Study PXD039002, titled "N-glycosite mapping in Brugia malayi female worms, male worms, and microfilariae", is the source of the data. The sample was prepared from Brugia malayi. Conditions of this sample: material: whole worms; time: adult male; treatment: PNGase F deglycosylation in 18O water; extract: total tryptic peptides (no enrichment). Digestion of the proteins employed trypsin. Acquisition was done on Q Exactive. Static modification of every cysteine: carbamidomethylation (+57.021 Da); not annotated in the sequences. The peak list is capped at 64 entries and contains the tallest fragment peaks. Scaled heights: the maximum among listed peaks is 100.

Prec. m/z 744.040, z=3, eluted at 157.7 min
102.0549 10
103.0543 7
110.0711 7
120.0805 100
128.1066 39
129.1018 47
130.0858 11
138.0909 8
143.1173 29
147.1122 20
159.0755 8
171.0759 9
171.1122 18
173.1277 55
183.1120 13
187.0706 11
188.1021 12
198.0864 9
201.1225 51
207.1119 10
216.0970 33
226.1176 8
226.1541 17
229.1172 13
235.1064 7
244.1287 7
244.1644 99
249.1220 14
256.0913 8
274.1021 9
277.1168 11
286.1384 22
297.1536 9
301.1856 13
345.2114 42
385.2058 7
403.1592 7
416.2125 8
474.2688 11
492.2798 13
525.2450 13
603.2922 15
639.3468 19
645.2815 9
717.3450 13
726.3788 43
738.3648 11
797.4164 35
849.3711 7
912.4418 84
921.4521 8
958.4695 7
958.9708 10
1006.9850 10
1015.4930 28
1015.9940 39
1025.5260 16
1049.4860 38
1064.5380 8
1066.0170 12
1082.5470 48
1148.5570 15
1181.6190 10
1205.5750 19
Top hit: VTNTNDKFEVGLDASFFTPK (confidence 99%)
Mods: none; Molecular formula: C101H152N24O33; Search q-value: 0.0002; Species: Brugia malayi; Observed mass: 2229.098 Da
Marked peaks:
| m/z | ion |
|---|---|
| 147.1122 | y1 |
| 244.1644 | y2 |
| 345.2114 | y3 |
| 492.2798 | y4 |
| 639.3468 | y5 |
| 726.3788 | y6 |
| 797.4164 | y7 |
| 912.4418 | y8 |
| 1025.5260 | y9 |
| 1082.5470 | y10 |
| 1181.6190 | y11 |
| 958.4695 | y17^2 |
| 1015.4930 | y18^2 |
| 1066.0170 | y19^2 |
| 201.1225 | b2 |
| 416.2125 | b4 |
| 645.2815 | b6 |
| 1049.4860 | b9 |
| 525.2450 | b9^2 |
| 1148.5570 | b10 |
| 1205.5750 | b11 |
| 603.2922 | b11^2 |
| 717.3450 | b13^2 |
| 129.1018 | y1-H2O |
| 130.0858 | y1-NH3 |
| 226.1541 | y2-H2O |
| 474.2688 | y4-H2O |
| 1064.5380 | y10-H2O |
| 1006.9850 | y18-NH3^2 |
| 183.1120 | b2-H2O |
| 297.1536 | b3-H2O |
| 173.1277 | a2 |
| 738.3648 | precursor-NH3^3 |
| 143.1173 | internal GL-CO |
| 159.0755 | internal AS |
| 171.1122 | internal GL |
| 187.0706 | internal DA |
| 188.1021 | internal TN-CO |
| 198.0864 | internal TN-H2O |
| 207.1119 | internal SF-CO |
| 216.0970 | internal TN |
| 229.1172 | internal EV |
| 235.1064 | internal SF |
| 244.1287 | internal DK |
| 249.1220 | internal FT |
| 256.0913 | internal DAS-H2O |
| 274.1021 | internal DAS |
| 277.1168 | internal FE |
| 286.1384 | internal EVG |
| 385.2058 | internal VGLD |
| 102.0549 | immonium E |
| 120.0805 | immonium F |
| 958.9708 | y17^2 13C |
| 1015.9940 | y18^2 13C |